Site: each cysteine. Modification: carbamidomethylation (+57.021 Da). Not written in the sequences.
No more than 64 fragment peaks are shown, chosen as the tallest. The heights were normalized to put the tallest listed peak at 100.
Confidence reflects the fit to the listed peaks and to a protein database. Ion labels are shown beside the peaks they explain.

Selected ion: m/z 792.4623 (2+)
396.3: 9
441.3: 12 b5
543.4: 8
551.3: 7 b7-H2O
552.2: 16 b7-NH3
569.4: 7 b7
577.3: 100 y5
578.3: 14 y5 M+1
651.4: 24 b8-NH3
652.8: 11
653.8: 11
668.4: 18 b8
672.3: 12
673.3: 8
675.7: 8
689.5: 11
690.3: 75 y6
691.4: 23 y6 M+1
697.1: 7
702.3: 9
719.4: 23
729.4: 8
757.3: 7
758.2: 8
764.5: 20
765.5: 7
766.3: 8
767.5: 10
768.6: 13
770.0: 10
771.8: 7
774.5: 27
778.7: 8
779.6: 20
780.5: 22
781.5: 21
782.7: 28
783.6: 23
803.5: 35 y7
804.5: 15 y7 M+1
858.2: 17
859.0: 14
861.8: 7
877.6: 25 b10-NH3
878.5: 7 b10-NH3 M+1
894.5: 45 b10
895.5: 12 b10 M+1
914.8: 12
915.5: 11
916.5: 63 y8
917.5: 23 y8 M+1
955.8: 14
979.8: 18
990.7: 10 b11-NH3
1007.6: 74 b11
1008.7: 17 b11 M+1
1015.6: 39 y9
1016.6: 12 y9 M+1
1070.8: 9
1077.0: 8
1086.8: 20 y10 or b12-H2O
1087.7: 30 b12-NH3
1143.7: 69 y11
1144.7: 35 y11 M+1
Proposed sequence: GGLNVGAVLILPEGFK
Confidence in the match: high, 90%
Also possible: -
Modified residues: none; Chemical formula: C74H122N18O20; Monoisotopic mass: 1582.9083 Da; Precursor error: +1.1 ppm; Neutral mass: 1582.910 Da

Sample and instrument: Organism of origin: Ceratopteris richardii. Experimental condition: run type: fraction series; material: frond extract; extract: native extract, size exclusion chromatography. Proteolysis: trypsin. For these measurements the instrument was Orbitrap Fusion. Fragments were measured at unit resolution, so match them within 0.5 m/z.